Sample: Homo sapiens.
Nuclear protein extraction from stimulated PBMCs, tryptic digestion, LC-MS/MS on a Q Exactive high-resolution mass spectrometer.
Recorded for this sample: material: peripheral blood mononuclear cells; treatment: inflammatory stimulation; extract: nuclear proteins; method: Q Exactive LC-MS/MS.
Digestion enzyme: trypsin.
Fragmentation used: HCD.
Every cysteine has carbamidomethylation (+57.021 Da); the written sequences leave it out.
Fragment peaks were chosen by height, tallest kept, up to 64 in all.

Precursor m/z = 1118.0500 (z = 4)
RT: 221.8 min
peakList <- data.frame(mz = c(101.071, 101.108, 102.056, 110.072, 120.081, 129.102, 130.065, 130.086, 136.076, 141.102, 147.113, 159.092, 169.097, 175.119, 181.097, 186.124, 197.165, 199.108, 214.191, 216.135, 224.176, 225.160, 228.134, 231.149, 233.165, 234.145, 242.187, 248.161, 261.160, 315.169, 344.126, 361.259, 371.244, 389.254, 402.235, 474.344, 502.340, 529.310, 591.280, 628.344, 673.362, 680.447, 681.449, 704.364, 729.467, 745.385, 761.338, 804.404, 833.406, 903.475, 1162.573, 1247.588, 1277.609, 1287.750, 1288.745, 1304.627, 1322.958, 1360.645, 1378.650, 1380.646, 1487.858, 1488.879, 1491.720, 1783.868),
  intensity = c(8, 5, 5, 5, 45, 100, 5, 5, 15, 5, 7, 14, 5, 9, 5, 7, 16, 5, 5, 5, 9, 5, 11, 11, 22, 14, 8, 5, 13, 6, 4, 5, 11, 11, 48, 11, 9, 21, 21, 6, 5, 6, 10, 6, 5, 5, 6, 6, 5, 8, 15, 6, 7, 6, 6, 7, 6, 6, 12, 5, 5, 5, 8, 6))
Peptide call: KLFIGGLSFETTEESLRN(+0.98)YYEQWGKLTDCVVMRDPASK, 0.55; else KLFIGGLSFETTEESLRNYYEQ(+0.98)WGKLTDCVVMRDPASK, 0.30
Protein: Heterogeneous nuclear ribonucleoproteins A2/B1 (HNRNPA2B1, P22626); Protein positions: 22-59; Measured neutral mass: 4468.171 Da
What each peak is (top candidate): 101.071 -> imm(Q), 101.108 -> a1, 102.056 -> imm(E), 120.081 -> imm(F), 129.102 -> y1-H2O, 130.086 -> y1-NH3, 136.076 -> imm(Y), 141.102 -> int. PA-CO, 147.113 -> y1, 159.092 -> imm(W), 169.097 -> int. PA, 186.124 -> b3-H2O++, 214.191 -> a2, 216.135 -> y2-H2O, 224.176 -> b2-H2O, 225.160 -> b2-NH3, 228.134 -> int. IGG, 233.165 -> int. LF-CO, 234.145 -> y2, 242.187 -> b2, 261.160 -> int. LF, 315.169 -> int. GGLS, 361.259 -> a3, 371.244 -> b3-H2O, 389.254 -> b3, 402.235 -> y4, 474.344 -> a4, 502.340 -> b4, 673.362 -> y6, 729.467 -> b7, 804.404 -> y7, 903.475 -> y8, 1162.573 -> y10, 1247.588 -> y31+++, 1277.609 -> y11, 1360.645 -> y12-H2O, 1378.650 -> y12, 1491.720 -> y13, 1783.868 -> b30++